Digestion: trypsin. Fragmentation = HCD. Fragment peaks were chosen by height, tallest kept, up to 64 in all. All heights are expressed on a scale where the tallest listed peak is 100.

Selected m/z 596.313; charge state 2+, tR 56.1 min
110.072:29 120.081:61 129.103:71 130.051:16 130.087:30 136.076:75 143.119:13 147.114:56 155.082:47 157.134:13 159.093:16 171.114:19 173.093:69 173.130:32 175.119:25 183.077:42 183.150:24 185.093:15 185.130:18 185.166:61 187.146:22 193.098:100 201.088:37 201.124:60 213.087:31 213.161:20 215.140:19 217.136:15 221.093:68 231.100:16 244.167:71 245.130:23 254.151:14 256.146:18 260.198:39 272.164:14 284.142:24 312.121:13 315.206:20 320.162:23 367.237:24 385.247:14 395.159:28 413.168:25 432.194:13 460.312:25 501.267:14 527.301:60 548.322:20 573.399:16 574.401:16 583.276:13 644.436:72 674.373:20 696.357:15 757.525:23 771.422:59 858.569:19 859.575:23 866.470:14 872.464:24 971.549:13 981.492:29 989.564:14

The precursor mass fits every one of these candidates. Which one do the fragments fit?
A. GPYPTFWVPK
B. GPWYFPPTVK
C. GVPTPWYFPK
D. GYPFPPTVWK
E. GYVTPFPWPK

E fits best. Per candidate, the matched b and y ions number 3 for A, 2 for B, 3 for C, 3 for D and 9 for E.

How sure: high
Identified fragments: 120.081 [F immonium], 129.103 [y1-H2O], 130.087 [y1-NH3], 136.076 [Y immonium], 147.114 [y1], 159.093 [W immonium], 193.098 [a2], 221.093 [b2], 244.167 [y2], 320.162 [b3], 527.301 [y4], 674.373 [y5], 771.422 [y6], 872.464 [y7], 971.549 [y8]